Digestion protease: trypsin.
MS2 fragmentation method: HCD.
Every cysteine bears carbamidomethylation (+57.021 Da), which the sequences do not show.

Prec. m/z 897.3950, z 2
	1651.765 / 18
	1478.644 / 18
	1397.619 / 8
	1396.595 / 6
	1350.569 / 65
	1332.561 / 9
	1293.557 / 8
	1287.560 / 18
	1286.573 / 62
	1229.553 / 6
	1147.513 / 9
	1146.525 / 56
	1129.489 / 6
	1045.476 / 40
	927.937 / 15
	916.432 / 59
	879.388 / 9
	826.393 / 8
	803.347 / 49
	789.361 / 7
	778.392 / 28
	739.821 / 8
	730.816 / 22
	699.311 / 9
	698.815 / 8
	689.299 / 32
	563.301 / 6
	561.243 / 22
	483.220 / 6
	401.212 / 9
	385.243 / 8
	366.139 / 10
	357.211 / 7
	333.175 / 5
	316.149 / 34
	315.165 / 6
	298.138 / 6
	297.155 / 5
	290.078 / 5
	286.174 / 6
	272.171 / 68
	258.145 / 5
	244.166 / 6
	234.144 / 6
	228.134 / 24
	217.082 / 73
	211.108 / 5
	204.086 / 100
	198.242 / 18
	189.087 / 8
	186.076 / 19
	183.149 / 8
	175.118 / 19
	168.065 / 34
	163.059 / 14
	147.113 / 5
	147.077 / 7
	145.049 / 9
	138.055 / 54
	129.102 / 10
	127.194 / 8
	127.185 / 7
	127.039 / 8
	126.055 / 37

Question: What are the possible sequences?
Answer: SEVQGM[Oxidation]TELNQCEPR
Confidence in the match: secure, 99%

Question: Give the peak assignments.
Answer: [(175.118, "y1"), (189.087, "a2"), (217.082, "b2"), (228.134, "int. VQ"), (272.171, "y2"), (290.078, "int. CE"), (298.138, "b3-H2O"), (316.149, "b3"), (401.212, "y3"), (483.220, "b5-H2O"), (561.243, "y4"), (689.299, "y5"), (730.816, "y12-H2O++"), (739.821, "y12++"), (789.361, "y13++"), (803.347, "y6"), (916.432, "y7"), (1045.476, "y8"), (1129.489, "y9-NH3"), (1146.525, "y9"), (1229.553, "y10-CH4SO"), (1286.573, "y11-CH4SO"), (1293.557, "y10"), (1332.561, "y11-H2O"), (1350.569, "y11"), (1478.644, "y12")]

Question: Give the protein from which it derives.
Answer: E1 ubiquitin-activating enzyme (UBA1, A0A2B4S6K8), residues 257 to 271.

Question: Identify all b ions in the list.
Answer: b2 and b3.